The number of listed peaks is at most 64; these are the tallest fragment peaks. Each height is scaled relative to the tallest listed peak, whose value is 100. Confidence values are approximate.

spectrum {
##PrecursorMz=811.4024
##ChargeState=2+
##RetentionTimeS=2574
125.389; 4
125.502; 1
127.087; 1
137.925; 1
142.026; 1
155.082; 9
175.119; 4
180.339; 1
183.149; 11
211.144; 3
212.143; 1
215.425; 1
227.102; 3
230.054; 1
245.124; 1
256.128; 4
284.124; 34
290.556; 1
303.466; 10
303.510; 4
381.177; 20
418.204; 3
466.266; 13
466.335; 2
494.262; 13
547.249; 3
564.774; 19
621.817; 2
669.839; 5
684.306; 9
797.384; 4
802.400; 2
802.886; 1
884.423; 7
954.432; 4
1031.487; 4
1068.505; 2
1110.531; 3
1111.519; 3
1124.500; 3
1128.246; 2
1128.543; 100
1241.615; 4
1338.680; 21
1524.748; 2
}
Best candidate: PGEPIPFSIHEQDR
Est. probability: 0.99
Molecular formula: C72H108N20O23
Precursor mass error: +0.4 ppm
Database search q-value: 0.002
From protein: GH01576p (msk, Q86NK4)
Taxon: Drosophila melanogaster
Neutral mass: 1620.790 Da
What each peak is:
127.09	a_2
155.08	b_2
175.12	y_1
183.15	int(PI-CO)
211.14	int(PI)
227.10	int(EP)
256.13	a_3
284.12	b_3
381.18	b_4
418.20	y_3
466.27	a_5
494.26	b_5
547.25	y_4
564.77	y_9²⁺
669.84	y_11²⁺
684.31	y_5
797.38	y_6
802.40	precursor-H2O²⁺
802.89	precursor-NH3²⁺
884.42	y_7
1031.49	y_8
1110.53	y_9-H2O
1111.52	y_9-NH3
1128.54	y_9
1241.62	y_10
1338.68	y_11
1524.75	y_13

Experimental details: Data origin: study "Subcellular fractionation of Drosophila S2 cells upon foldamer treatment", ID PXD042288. The material is from Drosophila melanogaster. Protein digestion was performed with trypsin. Measured on Q Exactive HF (HCD).